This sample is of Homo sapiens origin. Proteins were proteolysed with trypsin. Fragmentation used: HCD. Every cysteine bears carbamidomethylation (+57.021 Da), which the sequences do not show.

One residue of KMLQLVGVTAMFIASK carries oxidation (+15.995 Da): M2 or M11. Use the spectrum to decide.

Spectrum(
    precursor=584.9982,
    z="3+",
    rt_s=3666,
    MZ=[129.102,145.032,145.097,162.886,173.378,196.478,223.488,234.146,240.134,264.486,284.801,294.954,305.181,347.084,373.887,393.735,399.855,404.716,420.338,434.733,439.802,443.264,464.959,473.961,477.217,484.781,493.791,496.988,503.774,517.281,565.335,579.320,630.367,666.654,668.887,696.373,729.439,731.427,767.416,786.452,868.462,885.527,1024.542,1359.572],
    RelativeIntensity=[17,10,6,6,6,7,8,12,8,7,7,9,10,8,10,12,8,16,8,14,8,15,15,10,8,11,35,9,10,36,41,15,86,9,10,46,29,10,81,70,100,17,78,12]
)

Modified at M2: KM(ox)LQLVGVTAMFIASK. b5 at 630.367, y7 at 767.416 and y8 at 868.462 can be matched with the modification on M2, but not with it on M11.

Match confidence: 0.99
Fragment annotation:
m/z 234.146: y2
m/z 305.181: y3
m/z 565.335: y5
m/z 696.373: y6
m/z 767.416: y7
m/z 868.462: y8
m/z 434.733: y8²⁺
m/z 1024.542: y10
m/z 517.281: b4
m/z 630.367: b5
m/z 729.439: b6
m/z 786.452: b7
m/z 393.735: b7²⁺
m/z 885.527: b8
m/z 443.264: b8²⁺
m/z 493.791: b9²⁺
m/z 129.102: y1-H2O
m/z 503.774: y10-H2O²⁺
m/z 484.781: b9-H2O²⁺
m/z 579.320: prec-NH3³⁺